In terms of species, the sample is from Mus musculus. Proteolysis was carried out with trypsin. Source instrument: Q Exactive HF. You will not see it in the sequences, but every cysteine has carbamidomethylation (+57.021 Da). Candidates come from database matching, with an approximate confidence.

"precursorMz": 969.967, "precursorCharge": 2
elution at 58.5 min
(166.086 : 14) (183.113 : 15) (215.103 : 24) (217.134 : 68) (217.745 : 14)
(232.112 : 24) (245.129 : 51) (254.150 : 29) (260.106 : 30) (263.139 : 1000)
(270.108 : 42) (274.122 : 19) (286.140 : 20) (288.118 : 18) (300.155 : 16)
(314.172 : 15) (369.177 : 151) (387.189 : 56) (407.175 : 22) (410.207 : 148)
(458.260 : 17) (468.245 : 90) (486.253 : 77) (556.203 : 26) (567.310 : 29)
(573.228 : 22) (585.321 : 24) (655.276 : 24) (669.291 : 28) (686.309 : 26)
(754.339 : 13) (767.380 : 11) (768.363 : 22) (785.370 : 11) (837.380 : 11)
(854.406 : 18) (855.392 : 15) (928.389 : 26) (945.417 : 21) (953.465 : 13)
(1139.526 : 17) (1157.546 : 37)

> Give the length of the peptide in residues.
The peptide is 19 residues long.

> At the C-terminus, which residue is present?
Phenylalanine, written F.

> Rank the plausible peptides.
{"VDATVVGGNSAGELCVFPF": "secure"}

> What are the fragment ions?
y1 (166.086), y2 (263.139), y3 (410.207), b2 (215.103), b3 (286.140), b4 (387.189), b5 (486.253), b6 (585.321), b13 (1157.546), y2-H2O (245.129), b4-H2O (369.177), b5-H2O (468.245), b6-H2O (567.310), b11-H2O (953.465), b13-H2O (1139.526), a5 (458.260), internal-CV-CO (232.112), internal-CV (260.106), internal-DAT-H2O (270.108), internal-LC (274.122), internal-DAT (288.118), internal-GEL (300.155), internal-CVF (407.175)

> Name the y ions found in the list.
y1, y2 and y3.

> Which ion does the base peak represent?
The peak at m/z 263.139 is assigned to y2, which represents the last 2 residues (PF), charge 1+.

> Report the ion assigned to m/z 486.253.
m/z 486.253 is b5: the first 5 residues (VDATV), charge 1+.